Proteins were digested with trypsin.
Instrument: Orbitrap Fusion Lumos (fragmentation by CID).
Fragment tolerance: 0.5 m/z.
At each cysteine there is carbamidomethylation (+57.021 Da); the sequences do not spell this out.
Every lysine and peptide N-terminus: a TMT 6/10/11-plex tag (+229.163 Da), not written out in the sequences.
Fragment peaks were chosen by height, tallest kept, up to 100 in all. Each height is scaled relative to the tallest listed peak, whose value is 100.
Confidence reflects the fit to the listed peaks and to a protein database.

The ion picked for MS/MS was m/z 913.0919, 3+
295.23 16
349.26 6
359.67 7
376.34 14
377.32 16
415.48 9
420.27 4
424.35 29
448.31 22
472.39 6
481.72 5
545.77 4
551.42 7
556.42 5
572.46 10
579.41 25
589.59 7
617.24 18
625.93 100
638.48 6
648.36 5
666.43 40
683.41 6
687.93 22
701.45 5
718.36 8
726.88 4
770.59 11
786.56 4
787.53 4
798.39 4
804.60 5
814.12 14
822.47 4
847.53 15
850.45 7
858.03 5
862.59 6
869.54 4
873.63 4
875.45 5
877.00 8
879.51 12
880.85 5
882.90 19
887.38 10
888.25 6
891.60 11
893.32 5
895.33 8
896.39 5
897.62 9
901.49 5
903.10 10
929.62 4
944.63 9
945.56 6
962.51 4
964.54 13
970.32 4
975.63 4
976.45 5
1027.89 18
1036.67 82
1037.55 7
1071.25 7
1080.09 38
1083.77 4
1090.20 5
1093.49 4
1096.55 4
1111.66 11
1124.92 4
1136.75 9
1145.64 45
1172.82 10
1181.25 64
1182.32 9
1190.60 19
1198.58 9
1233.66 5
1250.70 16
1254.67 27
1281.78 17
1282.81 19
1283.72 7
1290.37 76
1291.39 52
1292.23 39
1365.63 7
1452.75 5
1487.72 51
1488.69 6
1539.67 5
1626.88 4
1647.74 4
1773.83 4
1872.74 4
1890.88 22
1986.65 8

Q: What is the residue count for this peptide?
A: 20 residues in total.

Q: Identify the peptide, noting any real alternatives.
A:
* FAMSPSNFSSSDCQDEEGRK (very high, 99%)

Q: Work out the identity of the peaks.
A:
* 376.34 = y1
* 589.59 = y3
* 295.23 = y3^2
* 847.53 = y5
* 424.35 = y5^2
* 962.51 = y6
* 1250.70 = y8
* 625.93 = y8^2
* 1365.63 = y9
* 683.41 = y9^2
* 1452.75 = y10
* 726.88 = y10^2
* 1539.67 = y11
* 770.59 = y11^2
* 1626.88 = y12
* 814.12 = y12^2
* 1773.83 = y13
* 887.38 = y13^2
* 944.63 = y14^2
* 1036.67 = y16^2
* 1080.09 = y17^2
* 1145.64 = y18^2
* 1181.25 = y19^2
* 377.32 = b1
* 448.31 = b2
* 579.41 = b3
* 666.43 = b4
* 850.45 = b6
* 964.54 = b7
* 1111.66 = b8
* 1198.58 = b9
* 1487.72 = b12
* 1647.74 = b13
* 1890.88 = b15
* 572.46 = y3-NH3
* 701.45 = y4-NH3
* 1233.66 = y8-NH3
* 1136.75 = y18-H2O^2
* 648.36 = b4-H2O
* 879.51 = b14-H2O^2
* 349.26 = a1
* 420.27 = a2
* 551.42 = a3
* 822.47 = a6
* 1488.69 = b12 iso1

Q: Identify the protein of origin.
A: DNA polymerase subunit gamma-2 (POLG2, Q9UHN1), residues 266 to 285.

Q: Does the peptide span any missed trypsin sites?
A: It contains 1, located after R19.

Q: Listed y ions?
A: y1, y3, y5, y6, y8, y9, y10, y11, y12, y13, y14, y16, y17, y18 and y19.

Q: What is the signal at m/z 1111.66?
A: mz=1111.66; ion=b8; description=the first 8 residues (FAMSPSNF), charge 1+